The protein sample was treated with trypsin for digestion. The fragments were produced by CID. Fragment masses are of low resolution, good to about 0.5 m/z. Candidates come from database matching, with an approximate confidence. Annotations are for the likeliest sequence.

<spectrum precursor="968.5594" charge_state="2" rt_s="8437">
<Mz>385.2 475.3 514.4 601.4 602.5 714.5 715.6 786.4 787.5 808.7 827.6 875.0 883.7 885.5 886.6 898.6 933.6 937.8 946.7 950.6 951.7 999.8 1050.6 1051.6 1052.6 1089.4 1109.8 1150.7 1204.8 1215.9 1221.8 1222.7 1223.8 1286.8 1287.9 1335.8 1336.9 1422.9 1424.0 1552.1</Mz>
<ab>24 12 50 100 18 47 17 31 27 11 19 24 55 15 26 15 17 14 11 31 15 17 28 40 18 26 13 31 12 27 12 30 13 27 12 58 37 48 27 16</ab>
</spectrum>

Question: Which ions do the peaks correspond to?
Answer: y3 (385.2) | y4 (514.4) | y5 (601.4) | y6 (714.5) | y7 (827.6) | y8 (898.6) | y9 (999.8) | y11 (1215.9) | y12 (1286.8) | y17^2 (883.7) | b9 (808.7) | b10 (937.8) | b12 (1109.8) | b13 (1222.7) | b14 (1335.8) | b15 (1422.9) | b13-18 (1204.8) | b16 or y15-18 (1552.1) | y5 M+1 (602.5) | y6 M+1 (715.6) | b13 M+1 (1223.8) | y12 M+1 (1287.9) | b14 M+1 (1336.9) | b15 M+1 (1424.0)

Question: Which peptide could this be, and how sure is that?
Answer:
- GIPVGLLASETALISEPLR	0.99